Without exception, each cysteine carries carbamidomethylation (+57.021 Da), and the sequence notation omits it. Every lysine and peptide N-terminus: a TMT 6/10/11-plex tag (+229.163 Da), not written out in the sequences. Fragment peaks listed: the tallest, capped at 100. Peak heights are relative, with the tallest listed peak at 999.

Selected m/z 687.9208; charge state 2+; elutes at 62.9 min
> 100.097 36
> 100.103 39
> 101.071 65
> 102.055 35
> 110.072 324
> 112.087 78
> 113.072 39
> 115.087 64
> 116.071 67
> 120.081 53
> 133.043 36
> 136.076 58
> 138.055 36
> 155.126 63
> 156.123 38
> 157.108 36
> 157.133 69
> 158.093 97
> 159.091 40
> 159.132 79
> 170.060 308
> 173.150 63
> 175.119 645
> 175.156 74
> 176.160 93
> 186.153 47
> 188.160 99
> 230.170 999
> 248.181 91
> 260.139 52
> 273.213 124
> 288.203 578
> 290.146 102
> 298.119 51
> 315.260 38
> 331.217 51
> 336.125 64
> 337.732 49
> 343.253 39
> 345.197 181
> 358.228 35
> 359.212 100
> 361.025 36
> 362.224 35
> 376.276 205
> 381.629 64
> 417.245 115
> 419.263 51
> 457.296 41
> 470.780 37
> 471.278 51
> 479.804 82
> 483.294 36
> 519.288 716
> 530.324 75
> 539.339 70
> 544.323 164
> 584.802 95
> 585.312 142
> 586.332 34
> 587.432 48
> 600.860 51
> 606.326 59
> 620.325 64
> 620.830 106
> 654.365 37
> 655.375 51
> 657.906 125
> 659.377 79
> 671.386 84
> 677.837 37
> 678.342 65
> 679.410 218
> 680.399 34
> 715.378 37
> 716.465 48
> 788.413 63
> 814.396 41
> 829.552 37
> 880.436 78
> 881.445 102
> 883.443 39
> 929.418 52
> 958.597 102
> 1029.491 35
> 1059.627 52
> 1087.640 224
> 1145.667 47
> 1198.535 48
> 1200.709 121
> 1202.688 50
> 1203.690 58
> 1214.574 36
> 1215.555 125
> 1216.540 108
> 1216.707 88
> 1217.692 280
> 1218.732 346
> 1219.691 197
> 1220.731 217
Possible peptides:
  KELEELR (50%)
  something unlisted (50%)
Peak identities: intact tag at 230.170; y1+ at 175.119; y2+ at 288.203; b5+ at 1087.640; precursor-NH3++ at 679.410; b5++ at 544.323; b6+ at 1200.709; y3+ at 417.245; b4+ at 958.597; y1-NH3+ at 158.093; b4++ at 479.804; y5+ at 659.377; immonium R-NH3 at 112.087; y6+ at 788.413; b6++ at 600.860; b1+ at 587.432; b2+ at 716.465; b3+ at 829.552; y1-H2O+ at 157.108; immonium E at 102.055

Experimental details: The sample derives from Canis lupus familiaris. Sample details: material: cerebrospinal fluid. Proteins were subjected to digestion with trypsin. The measurements were made on Q Exactive Plus.